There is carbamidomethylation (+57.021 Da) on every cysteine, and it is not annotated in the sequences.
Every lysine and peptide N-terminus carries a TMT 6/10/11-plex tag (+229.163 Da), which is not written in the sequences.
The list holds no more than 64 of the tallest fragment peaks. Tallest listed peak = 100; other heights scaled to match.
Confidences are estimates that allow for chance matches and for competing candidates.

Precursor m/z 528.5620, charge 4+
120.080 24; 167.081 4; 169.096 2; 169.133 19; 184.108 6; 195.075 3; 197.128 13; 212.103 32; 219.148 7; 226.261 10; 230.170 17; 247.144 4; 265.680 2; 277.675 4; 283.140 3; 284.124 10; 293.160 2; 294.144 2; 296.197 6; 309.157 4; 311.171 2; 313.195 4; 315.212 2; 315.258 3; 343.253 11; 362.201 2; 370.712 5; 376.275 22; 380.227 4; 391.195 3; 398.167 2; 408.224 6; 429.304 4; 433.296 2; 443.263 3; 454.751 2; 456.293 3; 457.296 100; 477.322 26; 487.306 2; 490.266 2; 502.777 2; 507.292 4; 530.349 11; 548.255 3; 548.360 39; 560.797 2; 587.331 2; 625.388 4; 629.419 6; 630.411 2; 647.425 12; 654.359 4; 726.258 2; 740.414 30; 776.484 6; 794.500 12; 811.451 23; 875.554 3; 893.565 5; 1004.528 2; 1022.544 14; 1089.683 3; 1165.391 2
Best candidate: LNPADAPNPVVFVATK (prob. 99%)
Formula: C92[13C]8H161N21[15N]2O26 | Calculated monoisotopic mass: 2110.2192 Da | Precursor mass error: -0.2 ppm | Intensity explained: 88% | Backbone bonds with an ion: 12 of 15 | Taxon: Homo sapiens | Measured neutral mass: 2110.219 Da | Residues whose order the peaks leave open: P3-A4, P7-N8, P9-V10
Fragment ions:
120.080 24 = imm(F); 167.081 4 = n/a; 169.096 2 = PA internal; 169.133 19 = PV-CO internal; 184.108 6 = NP-CO internal; 195.075 3 = n/a; 197.128 13 = PV internal; 212.103 32 = NP internal; 219.148 7 = VF-CO internal; 226.261 10 = n/a; 230.170 17 = cleaved tag; 247.144 4 = VF internal; 265.680 2 = y3-H2O++; 277.675 4 = n/a; 283.140 3 = NPA internal; 284.124 10 = PAD internal; 293.160 2 = n/a; 294.144 2 = n/a; 296.197 6 = PVV internal; 309.157 4 = PNP internal; 311.171 2 = NPV internal; 313.195 4 = n/a; 315.212 2 = y4-H2O++; 315.258 3 = a1; 343.253 11 = b1; 362.201 2 = n/a; 370.712 5 = n/a; 376.275 22 = y1; 380.227 4 = n/a; 391.195 3 = n/a; 398.167 2 = NPAD internal; 408.224 6 = PNPV internal; 429.304 4 = a2; 433.296 2 = n/a; 443.263 3 = PVVF internal; 454.751 2 = n/a; 456.293 3 = n/a; 457.296 100 = b2; 477.322 26 = y2; 487.306 2 = n/a; 490.266 2 = n/a; 502.777 2 = n/a; 507.292 4 = PNPVV internal; 530.349 11 = y3-H2O; 548.255 3 = n/a; 548.360 39 = y3; 560.797 2 = n/a; 587.331 2 = n/a; 625.388 4 = b4; 629.419 6 = y4-H2O; 630.411 2 = n/a; 647.425 12 = y4; 654.359 4 = PNPVVF internal; 726.258 2 = n/a; 740.414 30 = b5; 776.484 6 = y5-H2O; 794.500 12 = y5; 811.451 23 = b6; 875.554 3 = y6-H2O; 893.565 5 = y6; 1004.528 2 = b8-H2O; 1022.544 14 = b8; 1089.683 3 = y8; 1165.391 2 = n/a

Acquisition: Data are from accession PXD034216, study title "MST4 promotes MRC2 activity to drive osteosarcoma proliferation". Source species: Homo sapiens. Experimental condition: strain: SaOS-2; material: osteosarcoma cells; tmt mix: MST4 overexpression and empty vector control, three replicates each. The peptides come from proteins digested with trypsin. Note that the data were acquired on Orbitrap Fusion with HCD fragmentation.